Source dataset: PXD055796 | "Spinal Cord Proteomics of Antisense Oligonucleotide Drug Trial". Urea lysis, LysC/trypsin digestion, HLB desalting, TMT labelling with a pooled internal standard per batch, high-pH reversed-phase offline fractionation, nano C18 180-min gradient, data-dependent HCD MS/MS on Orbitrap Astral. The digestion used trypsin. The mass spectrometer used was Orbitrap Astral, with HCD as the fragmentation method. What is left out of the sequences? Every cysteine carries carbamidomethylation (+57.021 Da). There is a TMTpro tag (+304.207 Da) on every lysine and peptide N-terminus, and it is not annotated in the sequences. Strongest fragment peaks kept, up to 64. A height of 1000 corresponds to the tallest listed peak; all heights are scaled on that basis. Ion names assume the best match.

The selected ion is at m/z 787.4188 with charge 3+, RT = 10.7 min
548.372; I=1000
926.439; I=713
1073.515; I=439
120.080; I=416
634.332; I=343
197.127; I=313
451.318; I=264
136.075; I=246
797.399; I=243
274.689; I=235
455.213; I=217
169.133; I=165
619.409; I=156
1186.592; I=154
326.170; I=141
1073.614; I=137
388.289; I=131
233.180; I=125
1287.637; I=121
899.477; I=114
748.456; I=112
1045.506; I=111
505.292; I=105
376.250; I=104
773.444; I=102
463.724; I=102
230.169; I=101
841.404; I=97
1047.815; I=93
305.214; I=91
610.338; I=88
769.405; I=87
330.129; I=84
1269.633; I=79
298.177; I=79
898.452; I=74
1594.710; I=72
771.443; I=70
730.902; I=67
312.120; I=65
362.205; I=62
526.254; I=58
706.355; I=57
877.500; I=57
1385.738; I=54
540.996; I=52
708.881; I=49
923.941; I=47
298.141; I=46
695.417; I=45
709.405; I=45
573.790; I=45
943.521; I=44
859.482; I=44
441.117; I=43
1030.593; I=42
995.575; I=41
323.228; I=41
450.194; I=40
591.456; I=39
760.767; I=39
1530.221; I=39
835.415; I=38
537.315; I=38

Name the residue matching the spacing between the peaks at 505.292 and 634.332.
Difference 129.040, in line with glutamate (E) (residue mass 129.043).

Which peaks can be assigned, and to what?
y2 (548.372) | b5 (926.439) | b6 (1073.515) | F immonium (120.080) | b3 (634.332) | internal PV (197.127) | y1 (451.318) | Y immonium (136.075) | b4 (797.399) | y2(2+) (274.689) | internal PVEE (455.213) | internal PV-CO (169.133) | y3 (619.409) | b7 (1186.592) | internal PVE (326.170) | y7 (1073.614) | b8 (1287.637) | y4 (748.456) | b2 (505.292) | b1 (376.250) | cleaved tag (305.214) | a4 (769.405) | internal EEA (330.129) | b8-H2O (1269.633) | internal TPV (298.177) | a5 (898.452) | internal EEA-H2O (312.120) | internal FLT (362.205) | internal PVEEA (526.254) | y5 (877.500) | internal EAP (298.141) | y5-H2O (859.482) | y7(2+) (537.315)

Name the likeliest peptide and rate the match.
{"AEEYEFLTPVEEAPK": "confident"}

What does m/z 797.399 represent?
The ion b4 gives the peak at m/z 797.399; it corresponds to the first 4 residues (AEEY), charge 1+.

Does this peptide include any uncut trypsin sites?
None present.

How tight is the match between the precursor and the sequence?
Error in ppm: -4.2 (calculated m/z 787.4221).

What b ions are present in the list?
b1, b2, b3, b4, b5, b6, b7 and b8.